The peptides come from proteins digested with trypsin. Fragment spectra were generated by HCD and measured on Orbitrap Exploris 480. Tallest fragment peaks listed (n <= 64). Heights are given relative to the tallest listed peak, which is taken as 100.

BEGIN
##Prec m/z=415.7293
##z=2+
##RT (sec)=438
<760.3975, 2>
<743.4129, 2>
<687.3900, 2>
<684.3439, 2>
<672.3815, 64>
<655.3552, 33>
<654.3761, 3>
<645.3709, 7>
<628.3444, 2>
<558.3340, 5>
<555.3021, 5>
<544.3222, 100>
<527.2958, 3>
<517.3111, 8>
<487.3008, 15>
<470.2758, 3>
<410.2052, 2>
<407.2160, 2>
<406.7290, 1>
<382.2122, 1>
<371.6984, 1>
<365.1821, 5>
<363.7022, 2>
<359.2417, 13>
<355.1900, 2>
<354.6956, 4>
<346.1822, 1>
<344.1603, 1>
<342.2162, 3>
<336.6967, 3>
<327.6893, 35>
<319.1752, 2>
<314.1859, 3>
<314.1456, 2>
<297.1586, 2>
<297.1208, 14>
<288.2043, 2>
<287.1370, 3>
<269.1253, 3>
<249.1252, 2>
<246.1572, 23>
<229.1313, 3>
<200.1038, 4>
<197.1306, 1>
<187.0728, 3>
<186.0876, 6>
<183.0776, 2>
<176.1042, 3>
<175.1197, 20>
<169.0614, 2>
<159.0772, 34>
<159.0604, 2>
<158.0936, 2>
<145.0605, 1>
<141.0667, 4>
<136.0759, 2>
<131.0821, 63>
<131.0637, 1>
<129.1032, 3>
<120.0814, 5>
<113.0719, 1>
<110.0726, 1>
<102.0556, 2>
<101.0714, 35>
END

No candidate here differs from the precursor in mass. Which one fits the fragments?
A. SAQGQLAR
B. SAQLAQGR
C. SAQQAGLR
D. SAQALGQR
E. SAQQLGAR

Option A.

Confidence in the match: 0.99
Peak annotations:
101.0714	immonium Q
131.0821	a(2)
141.0667	b(2)-H2O
158.0936	y(1)-NH3
159.0772	b(2)
175.1197	y(1)
186.0876	internal QG
200.1038	internal AQ
229.1313	y(2)-NH3
246.1572	y(2)
269.1253	b(3)-H2O
287.1370	b(3)
314.1456	internal QGQ
336.6967	y(6) 2+
342.2162	y(3)-NH3
344.1603	b(4)
359.2417	y(3)
363.7022	y(7)-NH3 2+
407.2160	p-NH3 2+
470.2758	y(4)-NH3
487.3008	y(4)
527.2958	y(5)-NH3
544.3222	y(5)
655.3552	y(6)-NH3
672.3815	y(6)
743.4129	y(7)